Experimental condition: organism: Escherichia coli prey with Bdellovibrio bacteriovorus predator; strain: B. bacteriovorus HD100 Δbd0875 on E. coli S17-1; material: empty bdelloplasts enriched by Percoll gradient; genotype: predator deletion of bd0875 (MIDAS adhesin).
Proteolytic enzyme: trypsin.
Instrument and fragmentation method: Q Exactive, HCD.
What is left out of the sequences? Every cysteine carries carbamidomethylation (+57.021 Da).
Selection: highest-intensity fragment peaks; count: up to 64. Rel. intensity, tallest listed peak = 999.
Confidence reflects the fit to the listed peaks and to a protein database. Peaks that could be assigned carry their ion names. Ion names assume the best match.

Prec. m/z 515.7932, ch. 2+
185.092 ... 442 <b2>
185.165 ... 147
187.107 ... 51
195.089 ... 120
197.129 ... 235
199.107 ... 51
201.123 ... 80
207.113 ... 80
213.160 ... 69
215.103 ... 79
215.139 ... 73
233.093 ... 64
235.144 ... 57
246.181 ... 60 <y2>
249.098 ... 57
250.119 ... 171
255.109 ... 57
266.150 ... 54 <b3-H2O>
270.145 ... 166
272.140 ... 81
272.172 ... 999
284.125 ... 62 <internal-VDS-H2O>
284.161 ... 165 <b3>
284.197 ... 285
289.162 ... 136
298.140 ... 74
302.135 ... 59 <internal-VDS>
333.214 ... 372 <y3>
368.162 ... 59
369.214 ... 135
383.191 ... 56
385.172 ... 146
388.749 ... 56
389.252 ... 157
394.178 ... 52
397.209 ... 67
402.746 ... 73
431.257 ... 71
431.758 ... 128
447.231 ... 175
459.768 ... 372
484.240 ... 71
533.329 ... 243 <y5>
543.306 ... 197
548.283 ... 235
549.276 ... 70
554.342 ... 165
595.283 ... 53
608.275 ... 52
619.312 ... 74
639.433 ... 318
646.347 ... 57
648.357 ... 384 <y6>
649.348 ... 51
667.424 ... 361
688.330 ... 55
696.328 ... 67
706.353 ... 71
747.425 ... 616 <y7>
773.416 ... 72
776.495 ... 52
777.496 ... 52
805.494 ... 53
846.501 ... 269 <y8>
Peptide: SPVVDSISVK, 99%
Modifications: none
Chemical formula: C45H79N11O16
Termini: one end was not made by the enzyme
Residues whose order the peaks leave open: S1-P2, S6-I7, V9-K10